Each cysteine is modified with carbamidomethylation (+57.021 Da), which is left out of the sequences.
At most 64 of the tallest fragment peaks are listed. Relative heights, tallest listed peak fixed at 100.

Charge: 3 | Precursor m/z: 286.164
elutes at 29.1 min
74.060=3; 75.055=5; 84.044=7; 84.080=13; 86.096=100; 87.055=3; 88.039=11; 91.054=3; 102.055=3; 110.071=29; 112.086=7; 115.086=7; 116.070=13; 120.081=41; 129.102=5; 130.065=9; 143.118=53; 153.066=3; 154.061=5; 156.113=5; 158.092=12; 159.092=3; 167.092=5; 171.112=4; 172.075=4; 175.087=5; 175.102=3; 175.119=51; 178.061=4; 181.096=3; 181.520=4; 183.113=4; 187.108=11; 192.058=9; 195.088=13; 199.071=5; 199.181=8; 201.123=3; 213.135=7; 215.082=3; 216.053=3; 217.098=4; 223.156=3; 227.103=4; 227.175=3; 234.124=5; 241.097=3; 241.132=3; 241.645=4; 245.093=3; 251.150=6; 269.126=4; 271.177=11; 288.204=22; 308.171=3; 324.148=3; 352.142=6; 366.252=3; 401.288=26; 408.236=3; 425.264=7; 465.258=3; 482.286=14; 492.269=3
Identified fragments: 175.119 [y1], 288.204 [y2], 425.264 [y3], 213.135 [y3++], 482.286 [y4], 241.645 [y4++], 158.092 [y1-NH3], 271.177 [y2-NH3], 408.236 [y3-NH3], 465.258 [y4-NH3], 167.092 [internal-GH-CO], 195.088 [internal-GH], 223.156 [internal-HL-CO], 251.150 [internal-HL], 308.171 [internal-GHL], 86.096 [Imm-L/I], 87.055 [Imm-N], 110.071 [Imm-H], 112.086 [Imm-R-NH3], 120.081 [Imm-F]
Candidate sequences:
#1 LNFGHLR: 0.90
Formula: C39H61N13O9
Theoretical neutral mass: 855.4715 Da
Matched intensity: 54%
Bonds covered: 4 of 6
Organism: Toxoplasma gondii
Precursor neutral mass: 855.470 Da
Order not fixed by the main ion series: L1-F3

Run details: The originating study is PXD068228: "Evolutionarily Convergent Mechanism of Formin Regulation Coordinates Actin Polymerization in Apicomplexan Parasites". Organism of origin: Toxoplasma gondii ME49. Protease for the digest: trypsin. Analysis was carried out on Orbitrap Eclipse.